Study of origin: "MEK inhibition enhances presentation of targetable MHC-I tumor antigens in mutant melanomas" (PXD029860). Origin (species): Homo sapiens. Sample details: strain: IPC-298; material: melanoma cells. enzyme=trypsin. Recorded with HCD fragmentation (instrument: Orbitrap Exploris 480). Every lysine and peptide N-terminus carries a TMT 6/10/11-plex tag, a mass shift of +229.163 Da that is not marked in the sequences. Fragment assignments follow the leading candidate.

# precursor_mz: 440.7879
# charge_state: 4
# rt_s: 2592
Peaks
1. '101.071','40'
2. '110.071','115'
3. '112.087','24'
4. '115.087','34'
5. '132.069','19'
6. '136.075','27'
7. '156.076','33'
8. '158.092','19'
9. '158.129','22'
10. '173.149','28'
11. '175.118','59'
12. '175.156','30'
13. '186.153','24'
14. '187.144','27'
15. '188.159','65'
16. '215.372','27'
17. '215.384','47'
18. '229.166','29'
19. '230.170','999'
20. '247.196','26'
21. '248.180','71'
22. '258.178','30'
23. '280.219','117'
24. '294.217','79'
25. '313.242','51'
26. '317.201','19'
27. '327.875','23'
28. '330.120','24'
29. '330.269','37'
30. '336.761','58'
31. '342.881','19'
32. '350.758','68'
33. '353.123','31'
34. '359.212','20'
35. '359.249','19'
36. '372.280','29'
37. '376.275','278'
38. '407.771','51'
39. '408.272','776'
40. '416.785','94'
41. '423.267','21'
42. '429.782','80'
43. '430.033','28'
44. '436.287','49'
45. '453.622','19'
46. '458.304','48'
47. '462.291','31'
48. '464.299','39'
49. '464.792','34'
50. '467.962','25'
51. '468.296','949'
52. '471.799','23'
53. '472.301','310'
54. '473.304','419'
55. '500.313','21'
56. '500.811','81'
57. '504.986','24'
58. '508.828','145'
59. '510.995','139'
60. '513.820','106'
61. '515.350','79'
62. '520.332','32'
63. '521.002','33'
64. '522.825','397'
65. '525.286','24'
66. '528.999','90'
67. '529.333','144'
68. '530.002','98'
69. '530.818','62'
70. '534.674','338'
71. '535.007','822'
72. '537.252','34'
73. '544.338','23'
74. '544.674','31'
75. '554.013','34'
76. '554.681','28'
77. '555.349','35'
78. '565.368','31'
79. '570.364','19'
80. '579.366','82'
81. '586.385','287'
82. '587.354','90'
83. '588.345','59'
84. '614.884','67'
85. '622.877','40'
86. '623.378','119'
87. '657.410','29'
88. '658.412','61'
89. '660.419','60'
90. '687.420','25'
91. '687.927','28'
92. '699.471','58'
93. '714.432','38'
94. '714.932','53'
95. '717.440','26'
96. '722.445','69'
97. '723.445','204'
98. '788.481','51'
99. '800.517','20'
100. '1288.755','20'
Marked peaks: {"y1": 376.275, "y6 2+": 473.304, "y7 2+": 530.818, "y8 2+": 587.354, "b1 2+": 294.217, "b2 2+": 350.758, "b3 2+": 408.272, "b4 2+": 472.301, "b5 2+": 522.825, "b6 2+": 579.366, "b7 2+": 614.884, "b8 3+": 462.291, "y1-NH3": 359.249, "y2-NH3": 515.350, "y2-NH3 2+": 258.178, "y3-NH3": 586.385, "y4-NH3": 699.471, "y5-NH3": 800.517, "y6-H2O 2+": 464.299, "y6-NH3 2+": 464.792, "b5-H2O 2+": 513.820, "b6-H2O 2+": 570.364, "parent-H2O 4+": 436.287, "Imm-Q": 101.071, "Imm-R-NH3": 112.087, "cleaved tag": 230.170}
Candidate: KLDQTIARK [99%]
Elemental formula: C70[13C]12H145N18[15N]3O20 | Calculated mass: 1759.1288 Da | Precursor error: -3.6 ppm | Bond coverage: 8 of 8 | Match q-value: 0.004 | From protein: SWI/SNF-related matrix-associated actin-dependent regulator of chromatin subfamily D member 2 (SMARCD2, Q92925) | Taxon: Homo sapiens | Observed mass: 1759.122 Da | Residues whose order the peaks leave open: none